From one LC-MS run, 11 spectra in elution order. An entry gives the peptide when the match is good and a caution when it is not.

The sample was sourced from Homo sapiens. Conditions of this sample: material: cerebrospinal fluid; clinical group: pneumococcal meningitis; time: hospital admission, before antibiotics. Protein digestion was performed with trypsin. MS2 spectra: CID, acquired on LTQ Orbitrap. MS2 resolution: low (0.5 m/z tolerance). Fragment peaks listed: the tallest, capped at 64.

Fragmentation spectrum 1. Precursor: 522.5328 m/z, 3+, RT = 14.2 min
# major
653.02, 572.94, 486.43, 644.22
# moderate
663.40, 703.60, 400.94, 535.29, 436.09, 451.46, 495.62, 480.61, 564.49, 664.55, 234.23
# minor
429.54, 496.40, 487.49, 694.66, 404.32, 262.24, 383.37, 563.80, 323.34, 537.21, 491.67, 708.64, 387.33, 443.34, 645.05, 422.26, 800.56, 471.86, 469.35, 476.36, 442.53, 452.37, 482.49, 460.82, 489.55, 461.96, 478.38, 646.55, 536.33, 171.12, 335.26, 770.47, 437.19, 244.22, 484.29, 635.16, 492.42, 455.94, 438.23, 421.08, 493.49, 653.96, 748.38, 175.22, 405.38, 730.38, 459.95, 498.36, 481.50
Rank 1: C[+57.0215]TC[+57.0215]N[+0.9840]GATHQVTC[+57.0215]R
Conf.: high
Mods: carbamidomethylation on C1, carbamidomethylation on C3, deamidation on N4 and carbamidomethylation on C12
Molecular formula: C58H96N22O23S3
Protein match: IgGFc-binding protein (FCGBP, Q9Y6R7)
Residues: 824-836
Residues whose order the peaks leave open: V10-T11
Marked peaks: 175.22 = y1; 234.23 = a2; 262.24 = b2; 335.26 = y2; 400.94 = y6^2; 422.26 = b3; 451.46 = y7^2; 486.43 = y8^2; 535.29 = y4; 536.33 = y4+i; 537.21 = b4; 572.94 = y10^2; 644.22 = y11-H2O^2 or y11-NH3^2; 653.02 = y11^2; 663.40 = y5; 664.55 = y5+i; 703.60 = y12^2

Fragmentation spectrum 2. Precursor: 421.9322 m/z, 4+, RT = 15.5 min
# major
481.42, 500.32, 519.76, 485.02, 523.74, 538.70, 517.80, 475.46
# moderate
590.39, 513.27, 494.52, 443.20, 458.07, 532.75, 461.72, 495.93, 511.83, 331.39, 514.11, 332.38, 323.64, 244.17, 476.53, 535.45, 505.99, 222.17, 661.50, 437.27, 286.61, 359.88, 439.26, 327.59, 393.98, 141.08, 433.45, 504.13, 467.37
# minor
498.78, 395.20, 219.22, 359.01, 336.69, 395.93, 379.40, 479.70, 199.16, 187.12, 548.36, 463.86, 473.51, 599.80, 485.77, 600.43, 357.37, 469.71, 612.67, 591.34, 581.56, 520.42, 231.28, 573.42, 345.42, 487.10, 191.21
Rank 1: [+57.0215]-ADDKETC[+57.0215]FAEEGKK
Conf.: low
Not ruled out: ADD[+57.0215]KETC[+57.0215]FAEEGKK - very low; ADDK[+57.0215]ETC[+57.0215]FAEEGKK - very low; AD[+57.0215]DKETC[+57.0215]FAEEGKK - very low
Marked peaks for the first candidate: 244.17 = b2; 323.64 = y8^3; 331.39 = y6^2 or a3; 443.20 = y11^3 or y4-H2O; 481.42 = y12^3; 485.02 = y8^2; 519.76 = y13^3; 535.45 = y9^2; 590.39 = y5; 591.34 = y5+i; 661.50 = y6

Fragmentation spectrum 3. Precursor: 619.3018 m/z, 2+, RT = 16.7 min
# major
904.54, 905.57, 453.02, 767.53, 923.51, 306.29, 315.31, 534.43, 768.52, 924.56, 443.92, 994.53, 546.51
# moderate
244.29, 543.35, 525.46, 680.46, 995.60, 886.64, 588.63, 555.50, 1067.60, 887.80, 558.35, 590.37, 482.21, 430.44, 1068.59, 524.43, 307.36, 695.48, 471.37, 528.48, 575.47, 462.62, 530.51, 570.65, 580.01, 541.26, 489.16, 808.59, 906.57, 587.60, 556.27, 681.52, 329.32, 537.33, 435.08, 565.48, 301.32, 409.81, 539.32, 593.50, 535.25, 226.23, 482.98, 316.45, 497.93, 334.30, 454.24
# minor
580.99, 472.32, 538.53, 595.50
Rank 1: [+57.0215]-IYHSHIDAPK
Conf.: moderate
Marked peaks: 226.23 = y2-H2O; 244.29 = y2; 306.29 = a2; 315.31 = y3; 334.30 = b2; 430.44 = y4; 443.92 = y8-H2O^2; 453.02 = y8^2; 471.37 = b3; 525.46 = y9-H2O^2 or y5-H2O; 534.43 = y9^2; 543.35 = y5; 546.51 = b9^2; 558.35 = b4; 680.46 = y6; 681.52 = y6+i; 695.48 = b5; 767.53 = y7; 768.52 = y7+i; 808.59 = b6; 904.54 = y8; 905.57 = y8+i; 923.51 = b7; 924.56 = b7+i; 994.53 = b8; 995.60 = b8+i; 1067.60 = y9; 1068.59 = y9+i

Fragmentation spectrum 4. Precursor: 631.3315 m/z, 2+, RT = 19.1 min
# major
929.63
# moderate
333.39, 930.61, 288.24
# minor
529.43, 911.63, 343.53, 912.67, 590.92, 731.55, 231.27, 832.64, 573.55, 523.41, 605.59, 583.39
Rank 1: [+57.0215]-FKPTLSQQQK
Conf.: low
Marked peaks: 333.39 = b2; 529.43 = y9^2; 911.63 = y8-H2O; 929.63 = y8; 930.61 = y8+i

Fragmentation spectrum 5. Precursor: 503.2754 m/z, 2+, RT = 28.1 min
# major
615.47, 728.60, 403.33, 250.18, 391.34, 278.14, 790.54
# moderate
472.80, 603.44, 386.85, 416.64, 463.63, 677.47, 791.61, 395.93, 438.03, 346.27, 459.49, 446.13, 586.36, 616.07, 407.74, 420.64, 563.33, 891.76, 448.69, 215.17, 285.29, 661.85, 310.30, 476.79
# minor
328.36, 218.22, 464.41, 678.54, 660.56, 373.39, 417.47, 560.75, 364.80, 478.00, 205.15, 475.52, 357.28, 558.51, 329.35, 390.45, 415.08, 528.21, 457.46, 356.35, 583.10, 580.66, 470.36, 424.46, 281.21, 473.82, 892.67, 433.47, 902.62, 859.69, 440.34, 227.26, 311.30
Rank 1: [+57.0215]-GYILVGQAK
Conf.: high
Mods: carbamidomethylation on the N-terminus
Molecular formula: C46H76N12O13
Protein match: C4b-binding protein alpha chain (C4BPA, P04003)
Residues: 457-465
Residues whose order the peaks leave open: G1-Y2, L4-V5
Marked peaks: 218.22 = y2; 250.18 = a2; 278.14 = b2; 328.36 = y3-H2O; 346.27 = y3; 391.34 = b3; 403.33 = y4; 603.44 = b5; 615.47 = y6; 660.56 = b6; 728.60 = y7; 859.69 = b8

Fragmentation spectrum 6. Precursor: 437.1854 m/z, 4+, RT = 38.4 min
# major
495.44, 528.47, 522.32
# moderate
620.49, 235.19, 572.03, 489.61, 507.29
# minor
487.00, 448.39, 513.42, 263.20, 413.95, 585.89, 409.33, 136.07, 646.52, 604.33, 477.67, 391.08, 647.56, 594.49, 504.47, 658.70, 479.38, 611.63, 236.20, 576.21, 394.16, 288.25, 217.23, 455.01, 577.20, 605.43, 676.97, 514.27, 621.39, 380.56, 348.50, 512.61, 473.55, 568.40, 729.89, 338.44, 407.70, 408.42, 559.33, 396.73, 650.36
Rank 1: YVMLPVADQDQC[+57.0215]IR, carrying a calcium ion in place of two protons (+37.947 Da) at an undetermined site
Conf.: high
Protein match: Haptoglobin (HP, P00738)
Residues: 298-311
Marked peaks: 235.19 = a2; 263.20 = b2; 448.39 = y3; 487.00 = y7^2; 507.29 = b4; 522.32 = y8^2; 572.03 = y9^2; 585.89 = b10^2; 604.33 = b5; 620.49 = y10^2

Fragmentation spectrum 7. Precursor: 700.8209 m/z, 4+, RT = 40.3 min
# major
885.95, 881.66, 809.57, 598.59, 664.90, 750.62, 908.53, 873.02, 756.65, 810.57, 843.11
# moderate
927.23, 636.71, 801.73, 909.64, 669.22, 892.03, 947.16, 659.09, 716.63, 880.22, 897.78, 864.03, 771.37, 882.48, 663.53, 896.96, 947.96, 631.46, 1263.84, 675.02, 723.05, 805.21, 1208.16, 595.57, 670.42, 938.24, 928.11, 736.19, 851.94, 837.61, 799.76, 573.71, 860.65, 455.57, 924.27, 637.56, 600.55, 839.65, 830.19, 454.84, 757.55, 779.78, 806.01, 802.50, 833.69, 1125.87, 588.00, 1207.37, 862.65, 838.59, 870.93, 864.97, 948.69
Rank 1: LVRPEVDVMC[+57.0215]TAFHDNEETFLKK and a sodium ion in place of a proton (+21.982 Da), position not fixed by the fragments
Conf.: high
Protein match: Albumin (ALB, P02768)
Residues: 139-161
Marked peaks: 454.84 = b8^2; 595.57 = b5; 600.55 = b10^2; 636.71 = y5; 637.56 = y5+i; 664.90 = y16^3; 801.73 = y13^2; 809.57 = b7; 810.57 = b7+i; 843.11 = b21^3; 881.66 = y14^2; 885.95 = b15^2; 908.53 = b8; 909.64 = b8+i; 947.16 = y15^2; 1207.37 = b20^2; 1263.84 = b21^2

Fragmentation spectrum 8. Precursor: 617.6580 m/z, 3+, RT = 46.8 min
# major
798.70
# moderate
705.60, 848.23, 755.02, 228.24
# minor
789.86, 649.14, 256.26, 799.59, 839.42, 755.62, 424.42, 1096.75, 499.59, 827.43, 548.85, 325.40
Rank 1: [+57.0215]-VVSVLTVVHQDWLNGK
Conf.: very low
Marked peaks: 228.24 = a2; 256.26 = b2; 649.14 = y11^2; 705.60 = y12^2; 755.02 = y13^2; 755.62 = b7; 798.70 = y14^2; 848.23 = y15^2; 1096.75 = y9

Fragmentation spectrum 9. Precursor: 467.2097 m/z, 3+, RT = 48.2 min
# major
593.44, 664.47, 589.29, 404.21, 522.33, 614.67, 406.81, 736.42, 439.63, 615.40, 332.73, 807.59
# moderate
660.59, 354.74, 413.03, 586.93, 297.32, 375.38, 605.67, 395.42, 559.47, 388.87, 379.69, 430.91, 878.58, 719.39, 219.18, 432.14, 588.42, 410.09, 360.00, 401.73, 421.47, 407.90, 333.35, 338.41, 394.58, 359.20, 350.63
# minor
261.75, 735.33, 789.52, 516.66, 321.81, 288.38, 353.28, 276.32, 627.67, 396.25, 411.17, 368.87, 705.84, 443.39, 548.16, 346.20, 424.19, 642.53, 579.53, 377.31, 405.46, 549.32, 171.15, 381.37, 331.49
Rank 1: [+57.0215]-AVMDDFAAFVEK
Conf.: low
Not ruled out: AVM[+57.0215]DDFAAFVEK - very low; AVMDD[+57.0215]FAAFVEK - very low; AVMD[+57.0215]DFAAFVEK - very low
Marked peaks for the first candidate: 276.32 = y2; 297.32 = y5^2; 332.73 = y6^2; 359.20 = b3; 375.38 = y3; 395.42 = b7-H2O^2; 404.21 = b7^2; 439.63 = b8^2; 522.33 = y4; 586.93 = y10^2; 589.29 = b5; 593.44 = y5; 664.47 = y6; 736.42 = b6; 878.58 = b8

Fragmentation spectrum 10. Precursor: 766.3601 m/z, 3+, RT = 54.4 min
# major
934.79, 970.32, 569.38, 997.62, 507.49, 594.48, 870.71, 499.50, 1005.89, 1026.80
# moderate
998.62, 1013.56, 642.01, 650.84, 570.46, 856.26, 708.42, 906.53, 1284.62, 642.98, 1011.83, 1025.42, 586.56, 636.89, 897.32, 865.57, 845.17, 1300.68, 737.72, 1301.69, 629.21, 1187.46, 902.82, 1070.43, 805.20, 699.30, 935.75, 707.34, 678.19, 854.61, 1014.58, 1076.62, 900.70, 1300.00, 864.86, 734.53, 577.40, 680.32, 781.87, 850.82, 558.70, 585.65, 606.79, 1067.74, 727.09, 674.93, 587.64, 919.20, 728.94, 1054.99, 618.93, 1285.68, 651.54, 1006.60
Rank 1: GTEAAGAMFLEAIPMSIPPEVK with a potassium ion in place of a proton (+37.956 Da) (unlocalised)
Conf.: high
Protein match: Alpha-1-antitrypsin (SERPINA1, P01009)
Residues: 368-389
Marked peaks: 499.50 = y9^2; 558.70 = b11^2; 569.38 = y5; 570.46 = y5+i; 594.48 = b12^2; 642.01 = b13-H2O^2; 650.84 = b13^2; 674.93 = y12^2; 699.30 = b14^2; 805.20 = y14^2; 864.86 = b17^2; 870.71 = y15^2; 934.79 = y17^2; 970.32 = y18^2; 997.62 = y9; 998.62 = y9+i; 1005.89 = y19^2; 1026.80 = b20^2; 1070.43 = y20^2; 1187.46 = b12; 1300.68 = b13; 1301.69 = b13+i

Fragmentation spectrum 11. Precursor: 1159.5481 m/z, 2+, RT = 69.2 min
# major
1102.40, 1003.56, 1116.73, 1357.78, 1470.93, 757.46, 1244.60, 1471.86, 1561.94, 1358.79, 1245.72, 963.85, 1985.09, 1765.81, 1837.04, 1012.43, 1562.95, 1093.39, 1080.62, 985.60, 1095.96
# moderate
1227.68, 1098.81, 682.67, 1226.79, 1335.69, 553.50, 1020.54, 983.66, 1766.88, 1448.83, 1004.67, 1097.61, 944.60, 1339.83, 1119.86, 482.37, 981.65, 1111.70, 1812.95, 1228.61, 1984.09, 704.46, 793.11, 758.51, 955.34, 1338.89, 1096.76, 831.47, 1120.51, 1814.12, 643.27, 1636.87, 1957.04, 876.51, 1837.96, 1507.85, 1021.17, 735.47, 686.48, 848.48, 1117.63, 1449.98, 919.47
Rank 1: DYNLNDILLQLGIEEAFTSK and a sodium ion in place of a proton (+21.982 Da), position not fixed by the fragments
Conf.: high
Protein match: Alpha-1-antichymotrypsin (SERPINA3, P01011)
Residues: 321-340
Marked peaks: 482.37 = y4; 553.50 = y5; 682.67 = y6; 757.46 = b6; 758.51 = b6+i; 963.85 = y17^2; 981.65 = y9; 983.66 = b8; 1102.40 = y19^2; 1335.69 = y12; 1448.83 = y13; 1449.98 = y13+i; 1507.85 = b13; 1561.94 = y14; 1562.95 = y14+i; 1636.87 = b14; 1765.81 = b15; 1766.88 = b15+i; 1812.95 = y16; 1814.12 = y16+i; 1837.04 = b16; 1837.96 = b16+i; 1984.09 = b17